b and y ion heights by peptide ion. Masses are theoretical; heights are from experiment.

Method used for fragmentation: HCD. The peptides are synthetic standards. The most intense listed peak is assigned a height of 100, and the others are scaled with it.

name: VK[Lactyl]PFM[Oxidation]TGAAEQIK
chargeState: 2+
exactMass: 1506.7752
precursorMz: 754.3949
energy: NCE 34
mass_to_charge: [147.113, 260.197, 300.192, 388.255, 517.298, 556.276, 588.335, 604.803, 659.372, 704.861, 716.394, 817.441, 964.477, 1111.545, 1208.598]
RelativeIntensity: [15, 11, 60, 8, 10, 6, 13, 61, 7, 7, 34, 36, 37, 11, 100]
annotation: ["y1", "y2", "b2", "y3", "y4", "y10++", "y5", "y11++", "y6", "y12++", "y7", "y8", "y9", "y10", "y11"]

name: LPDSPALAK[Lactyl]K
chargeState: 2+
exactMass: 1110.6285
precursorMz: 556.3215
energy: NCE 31
mass_to_charge: [147.113, 211.144, 326.171, 347.229, 350.224, 393.740, 413.203, 418.266, 483.269, 499.779, 531.350, 581.293, 602.387, 699.440, 765.414, 786.472, 901.499, 965.530, 998.552]
RelativeIntensity: [35, 16, 19, 20, 9, 2, 20, 29, 6, 100, 11, 7, 8, 70, 2, 45, 41, 1, 27]
annotation: ["y1", "b2", "b3", "y2", "y6++", "y7++", "b4", "y3", "b9++", "y9++", "y4", "b6", "y5", "y6", "b8", "y7", "y8", "b9", "y9"]

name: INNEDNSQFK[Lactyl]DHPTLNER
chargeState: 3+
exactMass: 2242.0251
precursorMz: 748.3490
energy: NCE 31
mass_to_charge: [175.119, 228.134, 304.162, 342.177, 365.198, 418.204, 433.728, 491.241, 531.289, 586.247, 591.299, 632.336, 664.833, 700.290, 728.863, 729.389, 772.379, 806.355, 829.400, 866.448, 886.914, 951.435, 981.475, 1008.456, 1034.964, 1062.449, 1065.478, 1181.591, 1328.659, 1456.718, 1543.750, 1901.862]
RelativeIntensity: [37, 64, 11, 16, 9, 18, 5, 13, 14, 1, 24, 7, 30, 1, 15, 100, 28, 1, 35, 34, 44, 18, 22, 40, 1, 8, 8, 7, 12, 1, 1, 1]
annotation: ["y1", "b2", "y2", "b3", "y6++", "y3", "y7++", "y8++", "y4", "b5", "y9++", "y5", "y10++", "b6", "y11++", "y6", "y12++", "b13++", "y13++", "y7", "y14++", "y15++", "y8", "y16++", "b17++", "b9", "y17++", "y9", "y10", "y11", "y12", "y15"]

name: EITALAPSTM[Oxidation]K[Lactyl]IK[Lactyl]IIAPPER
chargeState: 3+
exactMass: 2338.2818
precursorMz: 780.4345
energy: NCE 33
mass_to_charge: [175.119, 243.134, 249.637, 304.162, 344.182, 401.214, 415.219, 498.267, 528.303, 569.304, 599.340, 682.388, 778.939, 795.472, 870.982, 906.500, 995.588, 1108.672, 1231.624, 1308.789, 1344.708, 1455.824, 1643.904, 1740.956]
RelativeIntensity: [19, 12, 5, 2, 6, 8, 18, 100, 7, 52, 8, 48, 1, 36, 8, 1, 46, 17, 3, 7, 3, 2, 1, 1]
annotation: ["y1", "b2", "y4++", "y2", "b3", "y3", "b4", "y4", "b5", "y5", "b6", "y6", "y12++", "y7", "y14++", "y15++", "y8", "y9", "b11", "y10", "b12", "y11", "y13", "y14"]

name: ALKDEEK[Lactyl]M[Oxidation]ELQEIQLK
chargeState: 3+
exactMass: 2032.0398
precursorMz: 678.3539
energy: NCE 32
mass_to_charge: [130.602, 147.113, 185.128, 260.197, 313.223, 388.255, 428.250, 443.729, 501.340, 557.293, 574.305, 581.768, 630.382, 686.336, 702.340, 758.441, 766.861, 803.406, 871.525, 886.452, 943.974, 1000.567, 1033.487, 1147.603, 1162.530]
RelativeIntensity: [1, 100, 59, 33, 8, 59, 16, 17, 40, 45, 9, 4, 65, 37, 29, 91, 9, 8, 37, 35, 3, 44, 1, 6, 20]
annotation: ["y2++", "y1", "b2", "y2", "b3", "y3", "b4", "b7++", "y4", "b5", "y9++", "b9++", "y5", "b6", "b11++", "y6", "b12++", "y12++", "y7", "b7", "b15++", "y8", "b8", "y9", "b9"]

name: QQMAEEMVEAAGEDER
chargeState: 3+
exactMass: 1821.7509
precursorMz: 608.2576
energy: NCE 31
mass_to_charge: [175.119, 257.124, 304.162, 338.648, 388.165, 419.188, 459.202, 488.223, 588.245, 605.253, 618.264, 676.290, 717.287, 747.327, 848.328, 876.369, 947.396, 975.438, 1147.476, 1218.513]
RelativeIntensity: [88, 3, 45, 7, 18, 14, 15, 4, 5, 100, 2, 81, 62, 47, 59, 63, 7, 3, 2, 2]
annotation: ["y1", "b2", "y2", "y6++", "b3", "y3", "b4", "y9++", "b5", "y5", "y11++", "y6", "b6", "y7", "b7", "y8", "b8", "y9", "b10", "b11"]

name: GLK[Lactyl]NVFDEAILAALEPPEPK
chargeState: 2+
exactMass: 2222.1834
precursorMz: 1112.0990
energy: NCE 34
mass_to_charge: [147.113, 244.166, 371.229, 470.261, 485.272, 567.314, 584.340, 696.356, 880.477, 951.515, 1064.599, 1177.683, 1377.762, 1639.858]
RelativeIntensity: [3, 10, 14, 6, 3, 100, 5, 4, 8, 9, 6, 4, 4, 5]
annotation: ["y1", "y2", "b3", "y4", "b4", "y5", "b5", "y6", "y8", "y9", "y10", "y11", "y13", "y15"]

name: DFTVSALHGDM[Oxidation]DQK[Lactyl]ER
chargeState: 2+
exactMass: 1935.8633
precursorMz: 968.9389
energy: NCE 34
mass_to_charge: [175.119, 263.103, 364.150, 632.336, 737.833, 747.363, 1066.447, 1203.506, 1474.659]
RelativeIntensity: [73, 59, 80, 72, 25, 21, 100, 66, 23]
annotation: ["y1", "b2", "b3", "y4", "y12++", "y5", "y8", "y9", "y12"]